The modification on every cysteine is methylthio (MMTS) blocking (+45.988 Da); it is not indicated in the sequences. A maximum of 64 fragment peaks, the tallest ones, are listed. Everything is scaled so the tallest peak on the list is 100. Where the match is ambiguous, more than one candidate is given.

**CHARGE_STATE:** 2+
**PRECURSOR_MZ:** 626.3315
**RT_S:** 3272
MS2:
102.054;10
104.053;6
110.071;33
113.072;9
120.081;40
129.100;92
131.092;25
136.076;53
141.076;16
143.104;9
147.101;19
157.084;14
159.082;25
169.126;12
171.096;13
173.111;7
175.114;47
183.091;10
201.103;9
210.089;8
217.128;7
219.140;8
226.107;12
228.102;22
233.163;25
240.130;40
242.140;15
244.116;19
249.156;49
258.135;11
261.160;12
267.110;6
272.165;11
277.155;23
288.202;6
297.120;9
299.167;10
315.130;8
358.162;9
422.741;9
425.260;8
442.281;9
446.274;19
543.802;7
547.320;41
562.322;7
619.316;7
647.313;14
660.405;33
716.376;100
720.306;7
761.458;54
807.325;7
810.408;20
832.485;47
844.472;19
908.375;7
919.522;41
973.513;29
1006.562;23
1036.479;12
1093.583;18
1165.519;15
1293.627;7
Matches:
1. GTSSSATLTGLTR (confidence 99%)
PTMs: none
Calculated monoisotopic mass: 1250.6466 Da
Error: +1.4 ppm
Intensity explained: 23%
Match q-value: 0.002
Observed mass: 1250.648 Da
Order taken from the database: G1-T2, G10-R13
Peaks accounted for: [(228.102, "b3-18"), (315.130, "b4-18"), (446.274, "y4"), (547.320, "y5"), (660.405, "y6"), (761.458, "y7"), (832.485, "y8"), (919.522, "y9"), (1006.562, "y10"), (1093.583, "y11")]

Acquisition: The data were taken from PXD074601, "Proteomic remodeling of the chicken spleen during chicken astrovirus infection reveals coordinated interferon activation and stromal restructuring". Biological source: Gallus gallus. Conditions of this sample: strain: specific-pathogen-free White Leghorn; material: spleen; time: 4 days post-infection. Digestion was done with trypsin. Instrument | Q Exactive.